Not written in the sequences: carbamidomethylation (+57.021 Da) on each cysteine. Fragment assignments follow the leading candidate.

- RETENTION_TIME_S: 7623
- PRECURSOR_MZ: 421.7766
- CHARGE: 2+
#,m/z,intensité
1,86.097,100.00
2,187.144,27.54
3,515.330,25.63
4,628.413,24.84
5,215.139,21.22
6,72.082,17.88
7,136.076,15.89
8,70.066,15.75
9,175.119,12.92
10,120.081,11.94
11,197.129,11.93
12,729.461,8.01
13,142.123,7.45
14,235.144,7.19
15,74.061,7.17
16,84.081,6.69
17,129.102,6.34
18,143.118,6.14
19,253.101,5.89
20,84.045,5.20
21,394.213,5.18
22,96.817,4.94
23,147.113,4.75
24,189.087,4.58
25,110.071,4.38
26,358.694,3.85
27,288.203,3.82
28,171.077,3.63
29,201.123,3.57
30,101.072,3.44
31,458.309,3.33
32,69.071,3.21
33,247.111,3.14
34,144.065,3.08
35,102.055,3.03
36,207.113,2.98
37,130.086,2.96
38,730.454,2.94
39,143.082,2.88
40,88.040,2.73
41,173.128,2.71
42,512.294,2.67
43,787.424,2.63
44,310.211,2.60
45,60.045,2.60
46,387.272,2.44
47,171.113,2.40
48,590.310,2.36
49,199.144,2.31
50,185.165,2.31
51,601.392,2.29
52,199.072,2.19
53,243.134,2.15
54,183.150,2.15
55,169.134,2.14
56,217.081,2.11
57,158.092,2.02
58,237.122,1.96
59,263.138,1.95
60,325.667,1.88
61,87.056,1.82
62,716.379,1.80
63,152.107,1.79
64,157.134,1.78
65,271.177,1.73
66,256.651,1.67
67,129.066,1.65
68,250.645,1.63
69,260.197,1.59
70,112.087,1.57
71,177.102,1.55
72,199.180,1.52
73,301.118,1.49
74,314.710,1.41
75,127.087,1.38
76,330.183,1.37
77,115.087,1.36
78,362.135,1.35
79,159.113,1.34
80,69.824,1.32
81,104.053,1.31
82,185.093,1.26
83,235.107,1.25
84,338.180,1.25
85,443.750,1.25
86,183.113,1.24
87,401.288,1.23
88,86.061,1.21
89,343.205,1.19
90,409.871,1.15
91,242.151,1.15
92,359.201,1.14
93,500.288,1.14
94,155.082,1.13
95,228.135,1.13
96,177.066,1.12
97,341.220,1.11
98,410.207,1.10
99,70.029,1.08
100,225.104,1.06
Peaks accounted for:
175.119 → y1 +R
288.203 → y2 +I
387.272 → y3 +V
458.309 → y4 +A
515.330 → y5 +G
628.413 → y6 +L
314.710 → y6²⁺
729.461 → y7 +T
215.139 → b2 +IT
158.092 → y1-NH3
271.177 → y2-NH3
197.129 → b2-H2O
310.211 → b3-H2O
187.144 → a2
101.072 → internal GA-CO
129.066 → internal GA
143.118 → internal LG-CO
171.113 → internal LG
228.135 → internal GAV
242.151 → internal LGA
341.220 → internal LGAV
72.082 → imm(V)
74.061 → imm(T)
86.097 → imm(L/I)
112.087 → imm(R-NH3)
First choice: ITLGAVIR
Match confidence: 99%
Modifications: none; Chemical formula: C38H71N11O10; Monoisotopic mass: 841.5385 Da; Precursor error: +0.1 ppm; Intensity explained: 57%; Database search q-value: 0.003; Residues the ladder does not order: none

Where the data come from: Sample conditions: organism: Synechococcus; treatment: uninfected. Proteolysis: trypsin. The spectra come from Q Exactive, and fragmentation was by HCD.